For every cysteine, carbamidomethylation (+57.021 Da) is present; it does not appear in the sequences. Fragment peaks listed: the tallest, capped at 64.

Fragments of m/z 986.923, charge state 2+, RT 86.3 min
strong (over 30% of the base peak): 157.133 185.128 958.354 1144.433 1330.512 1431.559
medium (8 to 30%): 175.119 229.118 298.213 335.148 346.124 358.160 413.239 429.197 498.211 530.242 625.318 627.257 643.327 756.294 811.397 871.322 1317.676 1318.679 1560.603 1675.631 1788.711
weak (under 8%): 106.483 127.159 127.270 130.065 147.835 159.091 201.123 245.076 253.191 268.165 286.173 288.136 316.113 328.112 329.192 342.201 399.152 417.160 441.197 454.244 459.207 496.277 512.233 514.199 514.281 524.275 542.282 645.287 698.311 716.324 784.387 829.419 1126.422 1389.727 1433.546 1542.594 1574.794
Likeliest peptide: AILDETWWSDEEYCR (99%)
Formula: C87H121N21O30S; Calculated mass: 1971.8309 Da; Matched intensity: 79%; Backbone bonds with an ion: 13 of 14; Protein: NAD-dependent epimerase/dehydratase domain-containing protein (AXG93_2772s1030, A0A176WGH7); Position in protein: 143-157; Organism: Marchantia polymorpha
Ion assignments: 157.13 is a2 | 159.09 is Imm-W | 175.12 is y1 | 185.13 is b2 | 201.12 is int. LD-28 | 229.12 is int. LD | 245.08 is int. DE | 288.14 is int. TW | 298.21 is b3 | 328.11 is int. DET-18 | 335.15 is y2 | 342.20 is int. ILD | 346.12 is int. DET | 358.16 is int. LDE | 413.24 is b4 | 459.21 is int. LDET | 498.21 is y3 | 524.28 is b5-18 | 542.28 is b5 | 625.32 is b6-18 | 627.26 is y4 | 643.33 is b6 | 756.29 is y5 | 811.40 is b7-18 | 871.32 is y6 | 958.35 is y7 | 1126.42 is y8-18 | 1144.43 is y8 | 1330.51 is y9 | 1431.56 is y10 | 1542.59 is y11-18 | 1560.60 is y11 | 1675.63 is y12 | 1788.71 is y13

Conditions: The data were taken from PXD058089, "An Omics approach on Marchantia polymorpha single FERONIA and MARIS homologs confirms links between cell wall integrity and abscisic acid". The sample was prepared from Marchantia polymorpha. Sample details: run type: fraction series; material: thallus with rhizoids; pooled conditions: Tak-1, Tak-2, Mpfer-1, Mpmri-1; extract: strong cation exchange fractionation; fraction: SCX fraction 7. Digest: trypsin. MS instrument: Q Exactive Plus | fragmentation: HCD.